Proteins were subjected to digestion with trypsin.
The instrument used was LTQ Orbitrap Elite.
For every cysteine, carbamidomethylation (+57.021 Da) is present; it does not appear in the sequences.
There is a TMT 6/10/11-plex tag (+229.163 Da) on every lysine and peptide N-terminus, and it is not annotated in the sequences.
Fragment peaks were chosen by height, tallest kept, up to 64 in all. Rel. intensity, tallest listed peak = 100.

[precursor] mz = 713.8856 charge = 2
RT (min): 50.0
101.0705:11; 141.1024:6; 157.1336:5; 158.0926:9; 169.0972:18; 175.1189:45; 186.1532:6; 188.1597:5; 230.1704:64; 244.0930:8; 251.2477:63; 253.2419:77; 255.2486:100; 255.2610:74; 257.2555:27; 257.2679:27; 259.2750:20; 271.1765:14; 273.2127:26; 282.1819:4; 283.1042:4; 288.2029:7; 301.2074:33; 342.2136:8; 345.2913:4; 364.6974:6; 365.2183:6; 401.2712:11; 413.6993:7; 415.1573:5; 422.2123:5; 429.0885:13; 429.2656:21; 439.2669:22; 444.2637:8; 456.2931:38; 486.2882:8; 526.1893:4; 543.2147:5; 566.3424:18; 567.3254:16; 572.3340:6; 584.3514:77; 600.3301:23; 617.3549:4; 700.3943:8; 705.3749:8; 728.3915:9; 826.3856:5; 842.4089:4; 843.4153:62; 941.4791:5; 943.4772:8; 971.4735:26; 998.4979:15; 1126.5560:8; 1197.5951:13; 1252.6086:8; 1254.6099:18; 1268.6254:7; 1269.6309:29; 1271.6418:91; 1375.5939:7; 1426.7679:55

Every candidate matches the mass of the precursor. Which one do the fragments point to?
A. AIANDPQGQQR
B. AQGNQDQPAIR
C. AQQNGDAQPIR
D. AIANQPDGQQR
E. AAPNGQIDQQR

It's B: AQGNQDQPAIR. How many b and y ions does each candidate match? 3 for A, 14 for B, 9 for C, 3 for D and 3 for E.

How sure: high, 99%
Assignments:
101.0705: imm(Q)
158.0926: y1-NH3
175.1189: y1
230.1704: whole tag
271.1765: y2-NH3
273.2127: a1
282.1819: internal PAI
288.2029: y2
301.2074: b1
342.2136: y3-NH3
401.2712: a2
415.1573: internal GNQD
429.2656: b2
439.2669: y4-NH3
456.2931: y4
486.2882: b3
567.3254: y5-NH3
572.3340: a4
584.3514: y5
600.3301: b4
700.3943: a5
705.3749: p-NH3²⁺
728.3915: b5
826.3856: b6-NH3
843.4153: b6
941.4791: y8
943.4772: a7
971.4735: b7
998.4979: y9
1126.5560: y10
1426.7679: p